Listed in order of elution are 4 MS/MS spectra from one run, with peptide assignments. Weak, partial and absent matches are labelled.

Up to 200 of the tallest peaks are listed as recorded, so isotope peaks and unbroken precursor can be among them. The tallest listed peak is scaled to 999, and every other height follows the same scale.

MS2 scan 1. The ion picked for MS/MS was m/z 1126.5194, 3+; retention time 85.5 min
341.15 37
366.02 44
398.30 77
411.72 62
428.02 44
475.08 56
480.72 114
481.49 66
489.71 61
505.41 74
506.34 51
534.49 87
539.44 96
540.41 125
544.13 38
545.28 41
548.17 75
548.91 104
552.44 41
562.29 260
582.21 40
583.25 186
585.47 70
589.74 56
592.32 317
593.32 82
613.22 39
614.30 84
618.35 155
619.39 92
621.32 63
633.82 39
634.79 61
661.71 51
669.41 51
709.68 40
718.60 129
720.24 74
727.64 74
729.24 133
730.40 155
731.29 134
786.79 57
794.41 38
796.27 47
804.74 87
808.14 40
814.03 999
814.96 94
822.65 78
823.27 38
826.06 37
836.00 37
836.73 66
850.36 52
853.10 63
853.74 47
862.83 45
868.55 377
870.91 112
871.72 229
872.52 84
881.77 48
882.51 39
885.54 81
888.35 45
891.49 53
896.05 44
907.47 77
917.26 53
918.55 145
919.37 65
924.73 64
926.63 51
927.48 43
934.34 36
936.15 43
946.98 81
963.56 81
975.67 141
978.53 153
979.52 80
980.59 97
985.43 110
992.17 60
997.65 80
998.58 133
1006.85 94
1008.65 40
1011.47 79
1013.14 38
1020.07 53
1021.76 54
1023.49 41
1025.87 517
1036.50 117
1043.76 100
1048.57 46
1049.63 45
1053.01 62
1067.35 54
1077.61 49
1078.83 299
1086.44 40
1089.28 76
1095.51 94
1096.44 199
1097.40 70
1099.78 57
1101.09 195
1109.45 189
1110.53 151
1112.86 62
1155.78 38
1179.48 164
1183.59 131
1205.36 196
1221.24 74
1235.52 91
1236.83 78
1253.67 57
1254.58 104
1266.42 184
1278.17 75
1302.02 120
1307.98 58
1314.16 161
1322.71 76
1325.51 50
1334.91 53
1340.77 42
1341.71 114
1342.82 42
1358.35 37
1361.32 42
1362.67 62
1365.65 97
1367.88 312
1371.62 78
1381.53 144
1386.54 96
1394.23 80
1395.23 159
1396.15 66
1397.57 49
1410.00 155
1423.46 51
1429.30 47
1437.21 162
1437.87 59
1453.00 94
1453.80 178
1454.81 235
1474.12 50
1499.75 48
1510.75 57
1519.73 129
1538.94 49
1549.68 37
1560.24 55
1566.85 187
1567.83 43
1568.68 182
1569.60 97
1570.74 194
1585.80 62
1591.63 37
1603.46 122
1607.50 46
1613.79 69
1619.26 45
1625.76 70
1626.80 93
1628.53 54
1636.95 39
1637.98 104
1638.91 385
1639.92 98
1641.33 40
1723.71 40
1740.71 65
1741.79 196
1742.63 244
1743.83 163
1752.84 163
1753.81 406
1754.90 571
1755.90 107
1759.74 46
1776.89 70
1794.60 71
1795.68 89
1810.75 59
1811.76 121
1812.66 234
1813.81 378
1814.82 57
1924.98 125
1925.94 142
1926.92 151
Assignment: (+229.16)-SSASPYSSVSASLIAN(+0.98)GDSTSTC(+57.02)GMHSSGVSR - speculative / (+229.16)-SSASPYSSVSASLIANGDSTSTC(+57.02)GMHSSGVSR(+0.98) - speculative
Neutral mass: 3376.536 Da
Matched peaks, assuming the first:
* 592.32 = y6
* 562.29 = b4
* 1566.85 = b14
* 1568.68 = y15
* 1453.80 = b13 or y14
* 1752.84 = b16
* 1437.21 = b27++
* 978.53 = b8-H2O
* 1925.94 = b18 isotope
* 729.24 = y7
* 1924.98 = b18
* 1811.76 = y18
* 870.91 = y17++
* 1637.98 = b15
* 1569.60 = y15 isotope
* 1095.51 = b9
* 1006.85 = b19++
* 1235.52 = y25++ or b11-H2O
* 593.32 = y6 isotope
* 997.65 = b19-H2O++
* 979.52 = b8-H2O isotope
* 505.41 = y5
* 1625.76 = y16
* 1740.71 = y17
* 1253.67 = b11
* 891.49 = b7-H2O
* 1567.83 = b14 isotope
* 1340.77 = b12

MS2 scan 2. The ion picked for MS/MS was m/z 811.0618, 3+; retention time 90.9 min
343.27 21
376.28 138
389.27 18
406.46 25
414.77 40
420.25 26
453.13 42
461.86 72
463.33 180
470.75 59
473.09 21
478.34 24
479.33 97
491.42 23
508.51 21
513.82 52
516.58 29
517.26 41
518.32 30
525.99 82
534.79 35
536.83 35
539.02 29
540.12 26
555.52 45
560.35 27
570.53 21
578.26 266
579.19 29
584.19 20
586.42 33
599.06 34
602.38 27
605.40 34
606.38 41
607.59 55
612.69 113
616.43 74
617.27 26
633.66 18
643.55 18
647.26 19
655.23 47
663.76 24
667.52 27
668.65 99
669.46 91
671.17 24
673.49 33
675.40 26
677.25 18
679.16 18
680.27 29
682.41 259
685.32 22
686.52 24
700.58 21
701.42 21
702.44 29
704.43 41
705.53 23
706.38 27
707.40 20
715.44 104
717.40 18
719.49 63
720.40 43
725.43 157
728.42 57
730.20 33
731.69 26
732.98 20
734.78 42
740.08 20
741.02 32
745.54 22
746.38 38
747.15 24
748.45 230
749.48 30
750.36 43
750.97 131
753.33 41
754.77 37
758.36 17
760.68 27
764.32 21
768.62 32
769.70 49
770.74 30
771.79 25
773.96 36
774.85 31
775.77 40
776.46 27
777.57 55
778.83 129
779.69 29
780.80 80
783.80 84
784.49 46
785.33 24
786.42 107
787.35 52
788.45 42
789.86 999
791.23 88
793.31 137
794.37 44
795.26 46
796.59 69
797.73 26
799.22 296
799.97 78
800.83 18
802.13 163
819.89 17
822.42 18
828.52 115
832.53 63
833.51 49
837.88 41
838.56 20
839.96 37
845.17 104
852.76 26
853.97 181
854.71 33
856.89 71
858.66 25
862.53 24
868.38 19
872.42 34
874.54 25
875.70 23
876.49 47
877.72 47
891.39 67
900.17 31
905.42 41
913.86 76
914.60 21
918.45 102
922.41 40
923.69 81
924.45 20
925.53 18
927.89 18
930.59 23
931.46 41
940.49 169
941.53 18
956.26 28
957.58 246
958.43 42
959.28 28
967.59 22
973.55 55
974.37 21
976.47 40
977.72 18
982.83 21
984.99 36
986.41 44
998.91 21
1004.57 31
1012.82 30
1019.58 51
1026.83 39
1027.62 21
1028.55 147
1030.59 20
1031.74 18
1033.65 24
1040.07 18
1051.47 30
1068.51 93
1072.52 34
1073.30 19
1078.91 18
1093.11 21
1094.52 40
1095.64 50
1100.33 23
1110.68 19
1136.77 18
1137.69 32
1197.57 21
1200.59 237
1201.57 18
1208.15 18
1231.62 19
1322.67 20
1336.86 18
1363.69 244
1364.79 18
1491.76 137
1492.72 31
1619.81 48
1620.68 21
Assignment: (+229.16)-INEELES(+27.99)QYQQSM(+15.99)DSK(+229.16) - good
Modifications: a TMT 6/10/11-plex tag on the N-terminus, formylation on S7, oxidation on M13 and a TMT 6/10/11-plex tag on K16; Error: +0.4 ppm; Explained intensity: 30%; Neutral mass: 2430.164 Da; Residues whose order the peaks leave open: N2-E3
Matched peaks:
* 578.26 = y3
* 682.41 = b9++
* 957.58 = b6
* 1363.69 = b9
* 1200.59 = b8
* 853.97 = b12++
* 463.33 = y2
* 940.49 = y6
* 725.43 = y4
* 1028.55 = b15++
* 376.28 = y1
* 1491.76 = b10
* 828.52 = b5
* 715.44 = b4
* 845.17 = b12-H2O++
* 918.45 = b13-H2O++
* 479.33 = b6++
* 1068.51 = y7
* 923.69 = y13++
* 1619.81 = b11
* 958.43 = b6 isotope
* 1072.52 = b7
* 586.42 = b3
* 1492.72 = b10 isotope
* 579.19 = y3 isotope
* 560.35 = y3-H2O
* 343.27 = b1
* 1620.68 = b11 isotope
* 1231.62 = y8
* 1201.57 = b8 isotope
* 1364.79 = b9 isotope
* 941.53 = y6 isotope

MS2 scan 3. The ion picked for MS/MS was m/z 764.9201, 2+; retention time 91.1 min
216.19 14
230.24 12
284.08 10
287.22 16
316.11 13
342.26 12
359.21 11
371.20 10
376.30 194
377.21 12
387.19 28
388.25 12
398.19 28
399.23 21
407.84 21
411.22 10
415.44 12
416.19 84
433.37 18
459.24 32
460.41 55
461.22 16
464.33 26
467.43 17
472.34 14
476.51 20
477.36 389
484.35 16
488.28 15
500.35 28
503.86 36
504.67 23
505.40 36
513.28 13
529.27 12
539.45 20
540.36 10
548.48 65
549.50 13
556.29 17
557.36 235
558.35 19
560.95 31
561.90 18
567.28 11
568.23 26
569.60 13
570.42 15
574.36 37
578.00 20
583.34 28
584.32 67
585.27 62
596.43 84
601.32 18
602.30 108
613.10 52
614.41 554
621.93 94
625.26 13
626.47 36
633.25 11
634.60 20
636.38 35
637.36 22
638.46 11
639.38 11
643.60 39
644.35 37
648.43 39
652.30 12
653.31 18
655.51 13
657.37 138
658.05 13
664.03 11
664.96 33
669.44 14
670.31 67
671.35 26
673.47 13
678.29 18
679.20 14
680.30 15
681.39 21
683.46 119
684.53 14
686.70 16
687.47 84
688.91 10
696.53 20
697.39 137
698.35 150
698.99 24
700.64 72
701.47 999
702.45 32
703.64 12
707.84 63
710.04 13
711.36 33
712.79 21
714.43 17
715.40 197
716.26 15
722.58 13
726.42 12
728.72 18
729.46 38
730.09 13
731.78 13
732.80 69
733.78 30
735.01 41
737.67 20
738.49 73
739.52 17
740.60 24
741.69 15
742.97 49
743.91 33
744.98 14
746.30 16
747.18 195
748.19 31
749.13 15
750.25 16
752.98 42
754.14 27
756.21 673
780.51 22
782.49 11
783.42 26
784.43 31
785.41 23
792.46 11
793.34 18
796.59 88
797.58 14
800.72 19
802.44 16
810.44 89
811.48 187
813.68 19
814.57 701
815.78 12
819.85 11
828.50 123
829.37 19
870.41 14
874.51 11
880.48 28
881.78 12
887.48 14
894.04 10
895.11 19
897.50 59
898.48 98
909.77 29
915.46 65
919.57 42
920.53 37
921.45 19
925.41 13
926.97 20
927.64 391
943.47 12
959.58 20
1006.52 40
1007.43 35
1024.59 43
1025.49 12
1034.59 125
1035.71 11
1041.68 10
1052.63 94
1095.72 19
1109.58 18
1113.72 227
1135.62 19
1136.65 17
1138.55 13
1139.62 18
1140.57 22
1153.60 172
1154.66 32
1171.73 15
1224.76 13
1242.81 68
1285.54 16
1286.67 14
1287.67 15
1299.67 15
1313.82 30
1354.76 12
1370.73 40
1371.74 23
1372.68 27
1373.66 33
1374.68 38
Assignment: NTAEWLLSHTK(+229.16) - firm
Modifications: a TMT 6/10/11-plex tag on K11; Error: +0.5 ppm; Explained intensity: 66%; Neutral mass: 1527.826 Da; Residues whose order the peaks leave open: N1-T2
Matched peaks:
* 701.47 = y4
* 814.57 = y5
* 756.21 = precursor-H2O++
* 614.41 = y3
* 927.64 = y6
* 477.36 = y2
* 557.36 = y7++
* 1113.72 = y7
* 715.40 = b6
* 376.30 = y1
* 811.48 = b7-NH3
* 1153.60 = b10
* 698.35 = b6-NH3
* 657.37 = y9++
* 697.39 = b6-H2O
* 1034.59 = b9-H2O
* 828.50 = b7
* 683.46 = y4-H2O
* 602.30 = b5
* 898.48 = b8-NH3
* 621.93 = y8++
* 1052.63 = b9
* 810.44 = b7-H2O
* 796.59 = y5-H2O
* 596.43 = y3-H2O
* 416.19 = b4
* 1242.81 = y8
* 584.32 = b5-H2O
* 915.46 = b8
* 897.50 = b8-H2O
* 460.41 = y2-NH3
* 1024.59 = a9
* 574.36 = a5
* 1154.66 = b10 isotope
* 702.45 = y4 isotope
* 1313.82 = y9
* 398.19 = b4-H2O
* 464.33 = y6++
* 407.84 = y5++
* 829.37 = b7 isotope
* 461.22 = y2-NH3 isotope
* 716.26 = b6 isotope
* 797.58 = y5-H2O isotope
* 684.53 = y4-H2O isotope
* 377.21 = y1 isotope
* 1035.71 = b9-H2O isotope

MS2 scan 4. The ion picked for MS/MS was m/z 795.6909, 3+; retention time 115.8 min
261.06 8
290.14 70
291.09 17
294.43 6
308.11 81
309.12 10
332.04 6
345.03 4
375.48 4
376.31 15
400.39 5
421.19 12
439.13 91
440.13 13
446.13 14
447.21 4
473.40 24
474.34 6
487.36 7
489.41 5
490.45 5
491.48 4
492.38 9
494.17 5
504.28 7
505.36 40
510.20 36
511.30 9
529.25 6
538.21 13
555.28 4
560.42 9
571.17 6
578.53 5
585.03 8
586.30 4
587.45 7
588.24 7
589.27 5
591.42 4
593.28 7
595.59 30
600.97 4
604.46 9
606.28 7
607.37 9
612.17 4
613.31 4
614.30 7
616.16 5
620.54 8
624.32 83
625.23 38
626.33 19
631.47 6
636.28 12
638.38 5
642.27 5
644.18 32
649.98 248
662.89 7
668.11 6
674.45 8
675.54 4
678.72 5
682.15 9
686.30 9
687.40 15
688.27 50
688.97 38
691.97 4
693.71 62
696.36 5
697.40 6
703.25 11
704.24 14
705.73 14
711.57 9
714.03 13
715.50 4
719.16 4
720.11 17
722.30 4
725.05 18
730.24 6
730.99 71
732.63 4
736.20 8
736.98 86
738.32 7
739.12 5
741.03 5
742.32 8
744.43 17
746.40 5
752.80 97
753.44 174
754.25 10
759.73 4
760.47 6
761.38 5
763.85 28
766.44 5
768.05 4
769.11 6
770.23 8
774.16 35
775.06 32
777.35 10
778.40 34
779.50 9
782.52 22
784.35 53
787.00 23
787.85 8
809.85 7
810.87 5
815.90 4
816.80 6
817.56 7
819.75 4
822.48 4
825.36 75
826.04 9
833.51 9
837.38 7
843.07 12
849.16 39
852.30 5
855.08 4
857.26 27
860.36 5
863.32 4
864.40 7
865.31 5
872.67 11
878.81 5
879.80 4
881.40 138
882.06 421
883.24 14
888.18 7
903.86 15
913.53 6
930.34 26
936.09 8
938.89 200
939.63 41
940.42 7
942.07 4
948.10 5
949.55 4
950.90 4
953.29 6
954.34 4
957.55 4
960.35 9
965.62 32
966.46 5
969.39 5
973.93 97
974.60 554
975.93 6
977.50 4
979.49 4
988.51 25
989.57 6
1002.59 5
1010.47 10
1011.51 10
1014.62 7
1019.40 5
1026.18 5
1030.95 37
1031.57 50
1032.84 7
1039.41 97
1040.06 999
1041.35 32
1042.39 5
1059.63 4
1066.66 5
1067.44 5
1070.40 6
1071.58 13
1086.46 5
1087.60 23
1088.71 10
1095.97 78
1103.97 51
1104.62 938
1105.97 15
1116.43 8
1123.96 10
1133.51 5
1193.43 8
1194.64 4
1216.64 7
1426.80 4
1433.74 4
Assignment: (+229.16)-K(+229.16)PDC(+57.02)DDWESGLNAMEC(+57.02) - firm
Modifications: a TMT 6/10/11-plex tag on the N-terminus, a TMT 6/10/11-plex tag on K1, carbamidomethylation on C4 and carbamidomethylation on C16; Error: +0.8 ppm; Explained intensity: 19%; Neutral mass: 2384.051 Da; Cleavage: one end was not made by the enzyme; Residues whose order the peaks leave open: K1-W7, S9-G10
Matched peaks:
* 938.89 = b12++
* 881.40 = y8
* 973.93 = b13++
* 1039.41 = b14++
* 752.80 = b8++
* 439.13 = y3
* 624.32 = y5
* 308.11 = y2
* 825.36 = b10++
* 290.14 = y2-H2O
* 1103.97 = b15++
* 688.27 = b7++
* 625.23 = y5 isotope
* 510.20 = y4
* 782.52 = b3-NH3
* 440.13 = y3 isotope
* 511.30 = y4 isotope

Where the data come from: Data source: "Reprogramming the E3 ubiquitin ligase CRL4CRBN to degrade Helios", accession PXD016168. The material is from Homo sapiens. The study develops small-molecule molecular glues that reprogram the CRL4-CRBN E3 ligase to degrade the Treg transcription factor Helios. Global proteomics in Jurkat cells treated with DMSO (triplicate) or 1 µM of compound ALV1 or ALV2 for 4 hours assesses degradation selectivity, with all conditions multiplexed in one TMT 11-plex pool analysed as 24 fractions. The sample: run type: fraction series; strain: Jurkat; material: cells; health: T-cell acute lymphoblastic leukemia cell line; time: 4 hours; tmt channels: vehicle (DMSO) x3, ALV1 1 µM, ALV2 1 µM; fraction: 24. The proteins had been digested by trypsin. Spectra from Orbitrap Fusion Lumos, fragmentation method CID. Fragment masses are of low resolution, good to about 0.5 m/z.